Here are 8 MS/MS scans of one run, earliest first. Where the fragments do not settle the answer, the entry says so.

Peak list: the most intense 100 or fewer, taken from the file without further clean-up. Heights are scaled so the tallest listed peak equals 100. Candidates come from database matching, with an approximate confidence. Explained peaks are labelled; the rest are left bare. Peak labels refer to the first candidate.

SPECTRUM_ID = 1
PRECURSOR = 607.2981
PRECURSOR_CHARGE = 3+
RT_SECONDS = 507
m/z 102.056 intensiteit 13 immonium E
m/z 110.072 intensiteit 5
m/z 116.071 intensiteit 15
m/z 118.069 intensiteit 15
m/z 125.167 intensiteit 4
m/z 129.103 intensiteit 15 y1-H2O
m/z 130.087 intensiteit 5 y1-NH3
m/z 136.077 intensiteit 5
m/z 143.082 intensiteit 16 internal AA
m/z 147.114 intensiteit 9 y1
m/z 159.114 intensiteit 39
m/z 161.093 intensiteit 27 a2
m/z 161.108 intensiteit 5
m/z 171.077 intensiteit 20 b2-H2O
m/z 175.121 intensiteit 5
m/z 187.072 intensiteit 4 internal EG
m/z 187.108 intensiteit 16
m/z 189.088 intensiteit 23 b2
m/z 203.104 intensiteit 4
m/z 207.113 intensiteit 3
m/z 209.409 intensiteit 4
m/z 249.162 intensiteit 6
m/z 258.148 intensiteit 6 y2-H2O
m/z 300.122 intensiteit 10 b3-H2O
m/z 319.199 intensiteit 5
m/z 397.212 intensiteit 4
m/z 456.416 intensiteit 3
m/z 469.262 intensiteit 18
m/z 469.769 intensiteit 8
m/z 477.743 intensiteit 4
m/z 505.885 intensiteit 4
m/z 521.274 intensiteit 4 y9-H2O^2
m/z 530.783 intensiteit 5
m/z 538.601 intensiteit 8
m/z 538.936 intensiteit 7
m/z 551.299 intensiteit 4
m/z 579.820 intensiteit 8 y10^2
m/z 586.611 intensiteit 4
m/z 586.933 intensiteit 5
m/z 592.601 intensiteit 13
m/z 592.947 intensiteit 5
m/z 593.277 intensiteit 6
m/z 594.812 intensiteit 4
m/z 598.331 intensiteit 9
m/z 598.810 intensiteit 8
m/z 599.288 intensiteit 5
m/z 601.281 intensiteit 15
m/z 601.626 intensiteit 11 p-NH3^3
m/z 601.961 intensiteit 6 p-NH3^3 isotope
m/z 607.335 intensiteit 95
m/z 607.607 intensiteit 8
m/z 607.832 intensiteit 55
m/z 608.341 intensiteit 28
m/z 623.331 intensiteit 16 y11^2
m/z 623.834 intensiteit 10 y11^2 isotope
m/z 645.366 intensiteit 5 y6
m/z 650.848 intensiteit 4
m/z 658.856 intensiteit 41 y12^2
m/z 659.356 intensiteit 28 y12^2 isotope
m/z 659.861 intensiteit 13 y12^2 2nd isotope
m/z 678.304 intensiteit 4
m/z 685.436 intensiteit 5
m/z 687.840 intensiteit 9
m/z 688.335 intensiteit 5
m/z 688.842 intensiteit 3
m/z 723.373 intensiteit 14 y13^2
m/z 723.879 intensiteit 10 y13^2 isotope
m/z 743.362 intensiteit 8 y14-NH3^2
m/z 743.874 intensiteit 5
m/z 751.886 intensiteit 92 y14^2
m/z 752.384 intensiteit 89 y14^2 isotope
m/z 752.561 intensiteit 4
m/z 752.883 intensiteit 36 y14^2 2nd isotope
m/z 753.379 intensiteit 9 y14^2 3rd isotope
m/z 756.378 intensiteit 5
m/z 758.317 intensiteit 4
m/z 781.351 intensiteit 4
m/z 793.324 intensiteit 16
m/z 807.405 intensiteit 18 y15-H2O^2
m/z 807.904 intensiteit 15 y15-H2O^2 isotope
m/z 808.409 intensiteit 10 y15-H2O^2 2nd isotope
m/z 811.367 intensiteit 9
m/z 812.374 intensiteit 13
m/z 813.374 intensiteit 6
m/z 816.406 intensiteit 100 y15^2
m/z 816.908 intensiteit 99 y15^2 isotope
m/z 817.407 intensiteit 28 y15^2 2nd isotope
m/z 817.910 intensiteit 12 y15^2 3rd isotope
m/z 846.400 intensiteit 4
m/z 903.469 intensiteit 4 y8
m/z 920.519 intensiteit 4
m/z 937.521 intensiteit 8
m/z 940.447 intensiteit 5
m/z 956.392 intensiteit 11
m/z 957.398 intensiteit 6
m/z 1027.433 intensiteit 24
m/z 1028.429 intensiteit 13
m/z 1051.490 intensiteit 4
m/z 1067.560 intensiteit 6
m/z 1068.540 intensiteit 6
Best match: STEGEASVREEAAAREK
Probability correct: 99%
Not ruled out: none close
Mass error: +0.9 ppm | Share of listed intensity explained: 56% | Taxon: Acididesulfobacillus acetoxydans | Neutral mass: 1818.872 Da
Likely interfering peptide: SVAYDDEDTAK (2+, m/z 607.27): 187.108: b2; 319.199: y3; 793.324: y7; 956.392: y8; 1027.433: y9

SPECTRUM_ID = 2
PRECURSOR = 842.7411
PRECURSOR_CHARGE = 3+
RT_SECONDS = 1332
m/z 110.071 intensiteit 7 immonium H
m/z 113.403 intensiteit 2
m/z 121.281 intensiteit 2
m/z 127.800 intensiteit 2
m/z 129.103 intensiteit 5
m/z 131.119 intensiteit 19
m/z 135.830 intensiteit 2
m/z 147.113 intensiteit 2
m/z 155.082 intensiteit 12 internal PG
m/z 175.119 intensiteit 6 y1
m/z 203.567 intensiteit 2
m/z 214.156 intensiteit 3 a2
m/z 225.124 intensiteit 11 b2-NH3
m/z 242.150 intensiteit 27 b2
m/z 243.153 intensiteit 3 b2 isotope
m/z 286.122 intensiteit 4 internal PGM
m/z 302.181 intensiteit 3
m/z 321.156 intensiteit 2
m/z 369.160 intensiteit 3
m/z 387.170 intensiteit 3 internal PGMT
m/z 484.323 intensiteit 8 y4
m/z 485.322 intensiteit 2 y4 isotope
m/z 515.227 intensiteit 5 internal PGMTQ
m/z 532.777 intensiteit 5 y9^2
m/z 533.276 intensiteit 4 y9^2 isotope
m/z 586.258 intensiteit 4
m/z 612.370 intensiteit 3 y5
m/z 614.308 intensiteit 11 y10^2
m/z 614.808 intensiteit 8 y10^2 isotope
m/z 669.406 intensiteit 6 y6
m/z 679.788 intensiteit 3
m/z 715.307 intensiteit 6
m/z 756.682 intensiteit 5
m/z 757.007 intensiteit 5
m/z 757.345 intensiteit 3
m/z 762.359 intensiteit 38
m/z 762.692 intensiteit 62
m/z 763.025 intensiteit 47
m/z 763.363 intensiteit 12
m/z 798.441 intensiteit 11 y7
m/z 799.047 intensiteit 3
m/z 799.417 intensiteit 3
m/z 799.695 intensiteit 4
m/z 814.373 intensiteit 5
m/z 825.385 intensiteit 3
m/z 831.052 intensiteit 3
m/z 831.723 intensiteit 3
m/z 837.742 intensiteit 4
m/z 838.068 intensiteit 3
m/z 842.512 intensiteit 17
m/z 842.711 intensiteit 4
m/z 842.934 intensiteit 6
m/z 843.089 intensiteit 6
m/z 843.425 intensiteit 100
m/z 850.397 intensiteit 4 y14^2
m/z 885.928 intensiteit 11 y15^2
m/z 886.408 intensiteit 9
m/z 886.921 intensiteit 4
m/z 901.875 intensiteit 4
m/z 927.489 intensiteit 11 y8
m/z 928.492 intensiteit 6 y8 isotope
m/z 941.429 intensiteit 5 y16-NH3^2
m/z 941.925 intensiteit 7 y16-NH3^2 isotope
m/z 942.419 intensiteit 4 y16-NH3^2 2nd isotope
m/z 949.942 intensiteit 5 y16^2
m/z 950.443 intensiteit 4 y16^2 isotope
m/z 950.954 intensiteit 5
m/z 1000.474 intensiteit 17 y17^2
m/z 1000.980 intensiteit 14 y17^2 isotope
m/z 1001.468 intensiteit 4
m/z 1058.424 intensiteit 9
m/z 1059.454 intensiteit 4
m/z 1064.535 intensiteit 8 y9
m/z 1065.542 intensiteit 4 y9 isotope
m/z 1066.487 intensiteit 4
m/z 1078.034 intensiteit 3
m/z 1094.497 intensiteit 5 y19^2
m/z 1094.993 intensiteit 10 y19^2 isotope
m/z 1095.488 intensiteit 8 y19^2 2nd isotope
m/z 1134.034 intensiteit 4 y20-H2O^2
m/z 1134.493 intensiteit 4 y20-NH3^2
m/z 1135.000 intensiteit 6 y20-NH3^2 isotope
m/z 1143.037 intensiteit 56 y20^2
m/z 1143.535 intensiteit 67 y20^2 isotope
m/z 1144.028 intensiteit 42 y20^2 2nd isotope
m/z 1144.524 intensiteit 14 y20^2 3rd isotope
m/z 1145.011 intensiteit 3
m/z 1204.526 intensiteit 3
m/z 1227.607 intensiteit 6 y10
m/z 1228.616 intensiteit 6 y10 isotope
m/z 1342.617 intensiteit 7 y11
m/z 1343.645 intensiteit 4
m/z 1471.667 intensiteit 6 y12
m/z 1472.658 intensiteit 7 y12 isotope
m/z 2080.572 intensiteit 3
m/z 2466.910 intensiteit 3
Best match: IQPGMTQAEVEDYHEEGQPLVR
Probability correct: 99%
Not ruled out: none close
Mass error: +6.3 ppm | Share of listed intensity explained: 51% | Taxon: Acididesulfobacillus acetoxydans | Neutral mass: 2525.201 Da

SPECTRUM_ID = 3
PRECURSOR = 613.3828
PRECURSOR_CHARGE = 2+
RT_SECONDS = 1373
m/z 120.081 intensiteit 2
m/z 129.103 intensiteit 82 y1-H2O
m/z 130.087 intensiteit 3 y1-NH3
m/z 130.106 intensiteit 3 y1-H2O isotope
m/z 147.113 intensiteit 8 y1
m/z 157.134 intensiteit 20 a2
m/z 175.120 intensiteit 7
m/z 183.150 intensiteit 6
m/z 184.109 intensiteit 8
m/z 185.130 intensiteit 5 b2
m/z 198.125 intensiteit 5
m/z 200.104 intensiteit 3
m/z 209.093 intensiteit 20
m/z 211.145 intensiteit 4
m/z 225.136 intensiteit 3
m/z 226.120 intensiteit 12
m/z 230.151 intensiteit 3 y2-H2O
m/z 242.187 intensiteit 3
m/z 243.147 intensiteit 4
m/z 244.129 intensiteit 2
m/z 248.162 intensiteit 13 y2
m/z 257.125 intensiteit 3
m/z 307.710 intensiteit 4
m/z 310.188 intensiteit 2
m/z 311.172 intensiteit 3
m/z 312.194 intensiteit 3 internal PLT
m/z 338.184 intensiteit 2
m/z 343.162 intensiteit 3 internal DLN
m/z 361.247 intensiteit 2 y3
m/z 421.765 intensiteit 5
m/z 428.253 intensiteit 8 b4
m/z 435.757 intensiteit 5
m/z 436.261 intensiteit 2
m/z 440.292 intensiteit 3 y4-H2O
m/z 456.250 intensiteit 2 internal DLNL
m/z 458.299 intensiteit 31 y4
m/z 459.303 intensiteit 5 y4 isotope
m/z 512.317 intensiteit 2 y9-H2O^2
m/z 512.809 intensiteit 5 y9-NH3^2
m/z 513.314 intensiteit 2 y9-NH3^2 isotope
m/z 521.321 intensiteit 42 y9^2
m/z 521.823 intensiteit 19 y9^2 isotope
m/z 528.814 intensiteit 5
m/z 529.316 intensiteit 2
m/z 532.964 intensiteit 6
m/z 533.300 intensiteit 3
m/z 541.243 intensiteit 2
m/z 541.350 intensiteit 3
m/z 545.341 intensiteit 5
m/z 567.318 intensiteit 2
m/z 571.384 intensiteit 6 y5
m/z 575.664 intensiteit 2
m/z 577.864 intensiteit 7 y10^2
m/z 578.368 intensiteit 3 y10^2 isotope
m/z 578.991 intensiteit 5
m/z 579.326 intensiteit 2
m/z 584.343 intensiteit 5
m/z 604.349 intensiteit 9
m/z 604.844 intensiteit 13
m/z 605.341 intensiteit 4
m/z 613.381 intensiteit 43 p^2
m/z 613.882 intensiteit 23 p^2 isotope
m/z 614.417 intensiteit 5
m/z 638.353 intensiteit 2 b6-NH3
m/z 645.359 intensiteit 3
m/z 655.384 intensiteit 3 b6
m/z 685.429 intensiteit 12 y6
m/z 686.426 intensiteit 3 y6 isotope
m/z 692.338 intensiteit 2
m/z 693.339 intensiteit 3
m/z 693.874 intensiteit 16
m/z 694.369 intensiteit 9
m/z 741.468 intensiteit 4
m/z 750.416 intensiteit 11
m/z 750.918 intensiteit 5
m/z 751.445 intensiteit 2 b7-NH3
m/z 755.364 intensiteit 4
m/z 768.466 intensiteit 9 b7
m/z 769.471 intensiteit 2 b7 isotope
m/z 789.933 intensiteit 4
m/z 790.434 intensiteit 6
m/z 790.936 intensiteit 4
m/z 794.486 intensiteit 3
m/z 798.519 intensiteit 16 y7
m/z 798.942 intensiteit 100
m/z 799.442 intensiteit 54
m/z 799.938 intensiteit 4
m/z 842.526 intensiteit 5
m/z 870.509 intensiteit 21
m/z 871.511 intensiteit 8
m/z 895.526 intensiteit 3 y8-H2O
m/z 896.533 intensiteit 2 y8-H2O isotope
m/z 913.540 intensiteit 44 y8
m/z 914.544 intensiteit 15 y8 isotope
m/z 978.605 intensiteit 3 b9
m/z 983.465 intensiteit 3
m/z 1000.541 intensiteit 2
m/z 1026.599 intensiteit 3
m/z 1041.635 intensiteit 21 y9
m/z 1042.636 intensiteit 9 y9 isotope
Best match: ALKDLNLPLTK
Probability correct: 99%
Not ruled out: none close
Mass error: +5.6 ppm | Share of listed intensity explained: 52% | Taxon: Acididesulfobacillus acetoxydans | Neutral mass: 1224.751 Da

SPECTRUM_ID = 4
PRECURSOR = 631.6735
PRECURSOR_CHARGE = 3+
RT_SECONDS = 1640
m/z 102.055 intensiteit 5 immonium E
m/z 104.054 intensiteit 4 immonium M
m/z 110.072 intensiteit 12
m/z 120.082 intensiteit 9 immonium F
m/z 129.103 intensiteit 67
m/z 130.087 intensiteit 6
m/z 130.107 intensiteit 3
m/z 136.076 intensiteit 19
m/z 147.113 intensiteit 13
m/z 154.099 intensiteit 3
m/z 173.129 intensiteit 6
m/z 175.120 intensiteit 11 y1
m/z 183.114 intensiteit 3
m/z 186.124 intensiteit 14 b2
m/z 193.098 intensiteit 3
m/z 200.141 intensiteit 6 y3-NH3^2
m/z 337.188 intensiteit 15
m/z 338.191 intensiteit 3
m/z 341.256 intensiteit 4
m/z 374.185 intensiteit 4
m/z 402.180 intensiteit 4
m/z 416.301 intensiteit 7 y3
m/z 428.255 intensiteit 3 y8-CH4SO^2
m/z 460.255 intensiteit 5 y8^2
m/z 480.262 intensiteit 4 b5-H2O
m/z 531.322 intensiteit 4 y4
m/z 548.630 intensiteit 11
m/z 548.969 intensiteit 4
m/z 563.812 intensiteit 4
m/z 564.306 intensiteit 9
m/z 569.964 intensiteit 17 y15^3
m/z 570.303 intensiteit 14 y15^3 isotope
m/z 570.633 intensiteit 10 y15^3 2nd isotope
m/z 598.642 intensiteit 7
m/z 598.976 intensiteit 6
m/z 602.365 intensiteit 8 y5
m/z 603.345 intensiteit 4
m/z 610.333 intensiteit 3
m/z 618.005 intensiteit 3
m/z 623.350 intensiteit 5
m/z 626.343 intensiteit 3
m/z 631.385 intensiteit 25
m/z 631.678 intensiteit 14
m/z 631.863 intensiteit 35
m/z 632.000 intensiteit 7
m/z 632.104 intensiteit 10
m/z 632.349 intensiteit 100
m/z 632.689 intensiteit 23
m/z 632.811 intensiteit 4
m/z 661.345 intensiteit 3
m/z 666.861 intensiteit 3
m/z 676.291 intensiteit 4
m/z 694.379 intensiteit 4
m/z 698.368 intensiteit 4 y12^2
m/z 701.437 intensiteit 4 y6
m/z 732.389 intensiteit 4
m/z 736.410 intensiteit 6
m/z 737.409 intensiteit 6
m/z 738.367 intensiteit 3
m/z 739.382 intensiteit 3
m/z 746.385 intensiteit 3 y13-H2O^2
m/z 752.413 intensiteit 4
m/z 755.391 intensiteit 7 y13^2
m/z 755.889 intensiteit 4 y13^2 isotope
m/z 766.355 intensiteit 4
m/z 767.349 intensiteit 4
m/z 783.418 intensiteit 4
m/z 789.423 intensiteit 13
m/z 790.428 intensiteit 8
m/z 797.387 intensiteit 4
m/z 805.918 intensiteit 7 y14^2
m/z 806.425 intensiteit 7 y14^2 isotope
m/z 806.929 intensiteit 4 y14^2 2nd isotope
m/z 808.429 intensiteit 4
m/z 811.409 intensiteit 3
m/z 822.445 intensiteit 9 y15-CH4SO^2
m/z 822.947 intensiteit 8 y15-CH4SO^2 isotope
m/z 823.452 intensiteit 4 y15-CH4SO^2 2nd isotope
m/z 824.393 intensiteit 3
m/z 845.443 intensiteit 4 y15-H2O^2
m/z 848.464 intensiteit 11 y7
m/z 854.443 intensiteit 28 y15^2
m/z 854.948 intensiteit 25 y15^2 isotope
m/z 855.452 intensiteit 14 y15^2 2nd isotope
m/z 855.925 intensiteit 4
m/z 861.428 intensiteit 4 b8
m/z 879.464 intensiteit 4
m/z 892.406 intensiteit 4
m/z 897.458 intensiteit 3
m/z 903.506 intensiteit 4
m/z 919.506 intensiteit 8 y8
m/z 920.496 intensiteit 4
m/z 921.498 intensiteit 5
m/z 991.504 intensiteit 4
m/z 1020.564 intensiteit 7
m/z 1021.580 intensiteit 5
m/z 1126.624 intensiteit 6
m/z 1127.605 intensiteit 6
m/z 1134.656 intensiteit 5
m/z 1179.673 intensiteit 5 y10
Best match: GKPTNSEFIAM(+15.99)VADKLR
Probability correct: 99%
Not ruled out: none close
Mass error: +8.5 ppm | Share of listed intensity explained: 32% | Taxon: Acididesulfobacillus acetoxydans | Neutral mass: 1891.999 Da

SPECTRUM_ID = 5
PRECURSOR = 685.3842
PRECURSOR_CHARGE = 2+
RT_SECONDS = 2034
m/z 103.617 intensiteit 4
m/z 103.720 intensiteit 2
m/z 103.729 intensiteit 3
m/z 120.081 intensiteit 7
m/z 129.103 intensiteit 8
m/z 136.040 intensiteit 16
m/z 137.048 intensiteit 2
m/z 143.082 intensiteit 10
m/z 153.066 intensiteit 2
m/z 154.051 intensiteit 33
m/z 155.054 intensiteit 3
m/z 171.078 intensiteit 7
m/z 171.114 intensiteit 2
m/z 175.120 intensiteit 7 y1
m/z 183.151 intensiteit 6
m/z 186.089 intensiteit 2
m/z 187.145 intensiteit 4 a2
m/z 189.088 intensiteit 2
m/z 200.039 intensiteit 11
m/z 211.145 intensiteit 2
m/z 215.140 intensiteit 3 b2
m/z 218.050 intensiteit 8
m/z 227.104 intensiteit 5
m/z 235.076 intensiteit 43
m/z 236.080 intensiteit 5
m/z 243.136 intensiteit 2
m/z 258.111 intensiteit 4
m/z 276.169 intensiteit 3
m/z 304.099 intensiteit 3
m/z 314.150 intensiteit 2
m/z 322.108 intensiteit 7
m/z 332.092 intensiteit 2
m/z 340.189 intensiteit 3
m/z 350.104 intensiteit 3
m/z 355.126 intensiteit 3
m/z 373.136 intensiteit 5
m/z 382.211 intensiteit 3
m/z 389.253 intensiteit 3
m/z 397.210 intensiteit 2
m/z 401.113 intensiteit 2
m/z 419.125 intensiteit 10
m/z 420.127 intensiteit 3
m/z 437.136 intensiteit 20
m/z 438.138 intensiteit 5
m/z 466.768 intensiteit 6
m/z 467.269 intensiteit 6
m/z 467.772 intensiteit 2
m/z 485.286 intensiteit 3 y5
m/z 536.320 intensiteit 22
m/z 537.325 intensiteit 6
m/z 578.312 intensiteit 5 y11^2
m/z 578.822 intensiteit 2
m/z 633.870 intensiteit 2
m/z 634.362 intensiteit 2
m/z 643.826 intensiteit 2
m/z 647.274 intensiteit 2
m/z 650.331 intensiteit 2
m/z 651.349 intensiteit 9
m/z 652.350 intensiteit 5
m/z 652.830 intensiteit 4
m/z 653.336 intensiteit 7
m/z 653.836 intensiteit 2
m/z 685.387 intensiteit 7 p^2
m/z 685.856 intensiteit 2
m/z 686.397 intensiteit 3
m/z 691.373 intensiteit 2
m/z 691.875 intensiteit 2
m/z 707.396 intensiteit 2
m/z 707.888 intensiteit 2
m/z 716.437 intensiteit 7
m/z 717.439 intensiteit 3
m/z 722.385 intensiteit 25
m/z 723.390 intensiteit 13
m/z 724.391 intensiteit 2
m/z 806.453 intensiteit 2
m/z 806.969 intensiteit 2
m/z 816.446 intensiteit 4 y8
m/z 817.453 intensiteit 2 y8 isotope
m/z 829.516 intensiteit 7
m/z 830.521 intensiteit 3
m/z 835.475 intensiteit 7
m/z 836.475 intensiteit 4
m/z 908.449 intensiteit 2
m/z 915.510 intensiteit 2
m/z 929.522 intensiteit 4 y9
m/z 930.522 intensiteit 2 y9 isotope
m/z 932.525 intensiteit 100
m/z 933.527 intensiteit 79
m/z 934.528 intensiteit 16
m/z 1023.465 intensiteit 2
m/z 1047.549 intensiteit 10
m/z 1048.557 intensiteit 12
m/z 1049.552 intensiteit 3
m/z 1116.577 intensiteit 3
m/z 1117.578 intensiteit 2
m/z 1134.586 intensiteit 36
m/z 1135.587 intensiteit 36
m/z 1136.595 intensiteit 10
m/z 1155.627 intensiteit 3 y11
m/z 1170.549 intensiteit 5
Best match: TLPELMSLPGVGR
Probability correct: 90%
Not ruled out: none close
Mass error: +7.5 ppm | Share of listed intensity explained: 6% | Taxon: Acididesulfobacillus acetoxydans | Neutral mass: 1368.754 Da
Likely interfering peptide: SM(+15.99)SDPIADFLTR (2+, m/z 684.83): 235.076: b2; 276.169: y2; 322.108: b3; 389.253: y3; 437.136: b4; 536.320: y4; 647.274: b6; 651.349: y5; 722.385: y6; 835.475: y7; 932.525: y8; 1047.549: y9; 1134.586: y10

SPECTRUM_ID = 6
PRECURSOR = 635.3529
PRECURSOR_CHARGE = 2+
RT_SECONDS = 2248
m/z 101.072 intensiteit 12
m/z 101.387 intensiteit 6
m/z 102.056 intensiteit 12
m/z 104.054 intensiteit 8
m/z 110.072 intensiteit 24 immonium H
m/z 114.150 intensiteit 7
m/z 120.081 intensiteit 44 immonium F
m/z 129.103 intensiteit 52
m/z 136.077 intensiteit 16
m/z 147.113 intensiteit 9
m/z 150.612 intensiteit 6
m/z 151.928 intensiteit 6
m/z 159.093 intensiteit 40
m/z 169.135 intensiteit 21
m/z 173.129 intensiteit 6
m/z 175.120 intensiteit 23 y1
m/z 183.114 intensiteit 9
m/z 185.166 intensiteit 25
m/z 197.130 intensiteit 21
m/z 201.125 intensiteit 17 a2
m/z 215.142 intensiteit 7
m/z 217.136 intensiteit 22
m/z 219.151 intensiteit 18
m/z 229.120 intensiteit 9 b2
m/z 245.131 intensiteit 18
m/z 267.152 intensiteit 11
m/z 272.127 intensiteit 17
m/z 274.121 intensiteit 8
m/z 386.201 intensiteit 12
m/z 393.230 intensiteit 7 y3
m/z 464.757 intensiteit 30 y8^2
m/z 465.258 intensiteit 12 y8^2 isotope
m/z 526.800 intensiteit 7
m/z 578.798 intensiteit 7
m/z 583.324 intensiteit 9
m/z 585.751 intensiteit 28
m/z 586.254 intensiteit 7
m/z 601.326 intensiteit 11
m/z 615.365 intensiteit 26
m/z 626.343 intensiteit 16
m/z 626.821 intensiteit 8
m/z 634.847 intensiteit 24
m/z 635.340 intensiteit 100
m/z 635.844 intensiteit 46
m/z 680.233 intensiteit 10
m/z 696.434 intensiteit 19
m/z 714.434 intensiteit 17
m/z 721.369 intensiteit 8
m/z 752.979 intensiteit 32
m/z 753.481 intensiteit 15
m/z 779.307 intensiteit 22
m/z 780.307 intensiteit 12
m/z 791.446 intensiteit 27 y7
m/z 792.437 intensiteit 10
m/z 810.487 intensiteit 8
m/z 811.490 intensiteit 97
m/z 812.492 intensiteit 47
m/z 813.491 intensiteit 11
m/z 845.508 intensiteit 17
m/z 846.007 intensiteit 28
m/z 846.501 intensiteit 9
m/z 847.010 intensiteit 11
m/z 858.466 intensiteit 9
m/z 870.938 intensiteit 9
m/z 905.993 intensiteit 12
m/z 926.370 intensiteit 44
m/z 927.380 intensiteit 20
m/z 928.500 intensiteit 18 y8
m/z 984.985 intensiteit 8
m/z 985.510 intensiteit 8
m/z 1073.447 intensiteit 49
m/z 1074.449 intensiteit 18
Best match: DILHGIIDFAR
Probability correct: 98%
Not ruled out: none close
Mass error: +2.8 ppm | Share of listed intensity explained: 15% | Taxon: Acididesulfobacillus acetoxydans | Neutral mass: 1268.691 Da

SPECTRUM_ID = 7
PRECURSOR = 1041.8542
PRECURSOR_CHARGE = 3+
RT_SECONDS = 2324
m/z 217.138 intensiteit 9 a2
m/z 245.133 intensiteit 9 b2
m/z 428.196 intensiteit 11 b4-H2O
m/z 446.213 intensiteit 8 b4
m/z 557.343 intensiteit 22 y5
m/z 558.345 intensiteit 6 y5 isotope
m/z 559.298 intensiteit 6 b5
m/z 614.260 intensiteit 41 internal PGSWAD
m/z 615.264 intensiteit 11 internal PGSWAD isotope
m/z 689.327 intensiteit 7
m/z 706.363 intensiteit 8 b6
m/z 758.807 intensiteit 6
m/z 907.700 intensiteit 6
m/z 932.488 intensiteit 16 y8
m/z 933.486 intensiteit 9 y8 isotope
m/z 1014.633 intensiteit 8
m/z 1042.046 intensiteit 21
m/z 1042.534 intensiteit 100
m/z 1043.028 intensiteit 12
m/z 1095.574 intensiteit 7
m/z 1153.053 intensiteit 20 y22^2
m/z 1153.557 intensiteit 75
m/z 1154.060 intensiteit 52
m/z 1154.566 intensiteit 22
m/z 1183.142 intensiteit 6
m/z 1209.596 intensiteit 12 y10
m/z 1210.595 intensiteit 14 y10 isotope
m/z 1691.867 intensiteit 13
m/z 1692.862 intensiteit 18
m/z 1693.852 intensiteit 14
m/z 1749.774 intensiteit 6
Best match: IMNSLFLPGSWADPGSAAVNYPYDPNKAK
Probability correct: 90%
Not ruled out: none close
Mass error: +7.6 ppm | Share of listed intensity explained: 35% | Taxon: Acididesulfobacillus acetoxydans | Neutral mass: 3122.541 Da

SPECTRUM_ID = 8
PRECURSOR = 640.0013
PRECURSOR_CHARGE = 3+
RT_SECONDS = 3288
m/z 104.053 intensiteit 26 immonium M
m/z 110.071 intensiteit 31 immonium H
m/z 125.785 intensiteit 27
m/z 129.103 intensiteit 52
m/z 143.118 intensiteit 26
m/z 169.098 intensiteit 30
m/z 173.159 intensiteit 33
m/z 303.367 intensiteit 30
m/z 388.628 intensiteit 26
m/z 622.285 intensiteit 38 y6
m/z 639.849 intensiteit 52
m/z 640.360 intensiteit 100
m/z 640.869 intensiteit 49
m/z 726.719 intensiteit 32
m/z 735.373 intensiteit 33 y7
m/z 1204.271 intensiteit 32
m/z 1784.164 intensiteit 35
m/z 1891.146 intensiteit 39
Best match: TIPHIDIM(+15.99)FVISDSSAR
Probability correct: 60%
Not ruled out: something unlisted - 40%
Neutral mass: 1916.982 Da

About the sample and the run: The sample analysed here came from Acididesulfobacillus acetoxydans. Experimental condition: strain: DSM 29876; material: cells; medium: anoxic basal medium with glycerol and yeast extract; time: mid-exponential phase; treatment: nitrate as electron acceptor (20 mM nitrate). The proteins were cleaved with trypsin. Setup: Orbitrap Exploris 480, HCD.